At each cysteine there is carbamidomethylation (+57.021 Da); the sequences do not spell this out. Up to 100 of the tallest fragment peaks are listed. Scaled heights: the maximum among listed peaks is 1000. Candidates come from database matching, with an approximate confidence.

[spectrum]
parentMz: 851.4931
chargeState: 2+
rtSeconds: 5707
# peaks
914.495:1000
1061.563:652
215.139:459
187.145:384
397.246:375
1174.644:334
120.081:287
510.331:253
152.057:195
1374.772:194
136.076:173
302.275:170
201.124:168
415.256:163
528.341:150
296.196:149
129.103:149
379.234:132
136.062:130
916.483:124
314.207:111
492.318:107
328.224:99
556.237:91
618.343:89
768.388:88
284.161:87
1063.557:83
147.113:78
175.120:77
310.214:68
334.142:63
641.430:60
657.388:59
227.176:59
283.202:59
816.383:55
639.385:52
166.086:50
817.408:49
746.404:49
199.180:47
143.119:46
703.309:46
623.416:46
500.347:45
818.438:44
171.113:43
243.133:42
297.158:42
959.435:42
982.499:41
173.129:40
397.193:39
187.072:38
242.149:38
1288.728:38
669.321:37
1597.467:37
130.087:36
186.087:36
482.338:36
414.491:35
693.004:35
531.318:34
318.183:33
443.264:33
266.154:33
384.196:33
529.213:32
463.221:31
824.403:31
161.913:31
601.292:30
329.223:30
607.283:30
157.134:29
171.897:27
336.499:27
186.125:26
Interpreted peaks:
  120.081 Imm-F
  129.103 y1-H2O
  130.087 y1-NH3
  147.113 y1
  173.129 internal IS-CO
  187.145 a2
  199.180 internal LI-CO
  201.124 internal IS
  215.139 b2
  227.176 internal LI
  296.196 internal LIS-H2O
  297.158 internal PAQ
  310.214 b3-H2O
  314.207 internal LIS
  328.224 b3
  397.246 b4-H2O
  415.256 b4
  500.347 a5
  510.331 b5-H2O
  528.341 b5
  531.318 y5
  556.237 internal PAQSGD
  618.343 y6
  623.416 b6-H2O
  641.430 b6
  746.404 y7
  914.495 y9
  1061.563 y10
  1174.644 y11
  1374.772 y13
Shortlist: {"TLISLLFPAQSGDLVK": "secure, 99%"}
Modifications: none; Elemental formula: C79H132N18O23; Error: +0.2 ppm; Explained intensity: 66%; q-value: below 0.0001; Protein: proton-translocating NAD(P)(+) transhydrogenase (Esi_0072_0041, D8LSE0); Organism: Ectocarpus siliculosus; Residues whose order the peaks leave open: T1-L2, P8-A9, G12-V15

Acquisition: The sample analysed here came from Ectocarpus siliculosus. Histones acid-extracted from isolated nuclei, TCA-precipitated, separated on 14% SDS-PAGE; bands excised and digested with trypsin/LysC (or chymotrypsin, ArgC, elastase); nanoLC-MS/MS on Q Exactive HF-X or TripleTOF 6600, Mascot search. Conditions of this sample: strain: Ec32; material: histones from isolated nuclei; extract: acid-extracted histones, SDS-PAGE gel band, protease digest. Cleaved with trypsin. MS2 spectra: HCD, acquired on Q Exactive HF-X.